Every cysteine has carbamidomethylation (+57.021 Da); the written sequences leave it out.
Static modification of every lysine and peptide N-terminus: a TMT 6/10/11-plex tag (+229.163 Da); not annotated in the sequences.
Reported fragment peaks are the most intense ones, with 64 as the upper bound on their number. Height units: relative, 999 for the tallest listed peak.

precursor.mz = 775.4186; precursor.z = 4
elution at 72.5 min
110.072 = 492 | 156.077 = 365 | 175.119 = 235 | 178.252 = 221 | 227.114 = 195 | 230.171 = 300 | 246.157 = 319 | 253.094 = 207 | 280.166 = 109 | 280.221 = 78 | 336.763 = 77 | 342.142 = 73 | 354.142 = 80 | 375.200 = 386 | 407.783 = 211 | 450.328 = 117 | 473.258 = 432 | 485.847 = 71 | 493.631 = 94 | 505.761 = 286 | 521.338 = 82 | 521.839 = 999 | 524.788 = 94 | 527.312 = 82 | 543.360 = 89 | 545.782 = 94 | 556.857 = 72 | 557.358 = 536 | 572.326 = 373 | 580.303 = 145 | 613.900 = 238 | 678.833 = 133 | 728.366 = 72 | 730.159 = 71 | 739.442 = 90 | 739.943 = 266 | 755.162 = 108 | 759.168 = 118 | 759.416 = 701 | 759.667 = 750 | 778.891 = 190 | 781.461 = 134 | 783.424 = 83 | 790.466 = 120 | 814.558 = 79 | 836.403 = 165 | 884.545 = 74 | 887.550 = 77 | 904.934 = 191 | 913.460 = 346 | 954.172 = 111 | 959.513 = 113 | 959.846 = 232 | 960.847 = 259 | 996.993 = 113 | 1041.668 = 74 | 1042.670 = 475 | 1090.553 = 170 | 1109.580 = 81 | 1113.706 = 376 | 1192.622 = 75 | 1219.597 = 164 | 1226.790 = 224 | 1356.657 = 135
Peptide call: KLNLDAIHDTVHEM(+15.99)CKDEAR [90%]
Mods: oxidation on M14
Chemical formula: C123[13C]12H223N34[15N]3O41S2
Monoisotopic mass: 3097.6257 Da
Bonds covered: 9 of 19
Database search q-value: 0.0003
Organism: Desulfitobacterium hafniense
Residues whose order the peaks leave open: K1-N3, L4-D5, H8-D9, V11-D17
Fragment matches:
y1+ 175.119
y2+ 246.157
y3+ 375.200
b3+ 814.558
b3++ 407.783
b5+ 1042.670
b5++ 521.839
b6+ 1113.706
b6++ 557.358
b7+ 1226.790
b7++ 613.900
b9++ 739.943
b9+++ 493.631
b10++ 790.466
b10+++ 527.312
y7-CH4SO+ 1090.553
y8-CH4SO+ 1219.597
y9-CH4SO+ 1356.657
b10-H2O++ 781.461
parent-CH4SO++++ 759.416
HDT internal 354.142
immonium H 110.072
intact tag 230.171
parent-CH4SO++++ 13C 759.667

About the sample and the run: The biological material was derived from Desulfitobacterium hafniense DCB-2. Protein digestion was performed with trypsin. Acquired on Orbitrap Fusion Lumos with HCD.